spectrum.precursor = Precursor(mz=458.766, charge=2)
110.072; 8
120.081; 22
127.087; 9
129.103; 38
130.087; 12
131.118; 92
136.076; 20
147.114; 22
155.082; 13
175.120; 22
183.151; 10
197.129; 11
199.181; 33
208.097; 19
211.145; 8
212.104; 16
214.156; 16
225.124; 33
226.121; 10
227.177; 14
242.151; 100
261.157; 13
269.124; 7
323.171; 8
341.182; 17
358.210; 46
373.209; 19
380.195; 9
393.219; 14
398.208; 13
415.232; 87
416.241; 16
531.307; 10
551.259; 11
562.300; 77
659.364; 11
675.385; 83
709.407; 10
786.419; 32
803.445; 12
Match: LQIFGPNK
Match confidence: 0.50
Lower-ranked matches: IQIFGPNK (confidence 0.50)
The I/L forms fit the peaks equally well.
Peak annotations for the first candidate: 147.114 is y1; 261.157 is y2; 358.210 is y3; 415.232 is y4; 562.300 is y5; 675.385 is y6; 803.445 is y7; 242.151 is b2; 129.103 is y1-H2O; 130.087 is y1-NH3; 341.182 is y3-NH3; 398.208 is y4-NH3; 786.419 is y7-NH3; 225.124 is b2-NH3; 214.156 is a2; 127.087 is internal-GP-CO; 155.082 is internal-GP; 212.104 is internal-PN; 269.124 is internal-GPN; 120.081 is F immonium

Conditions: Digestion was done with trypsin. Fragmentation by HCD.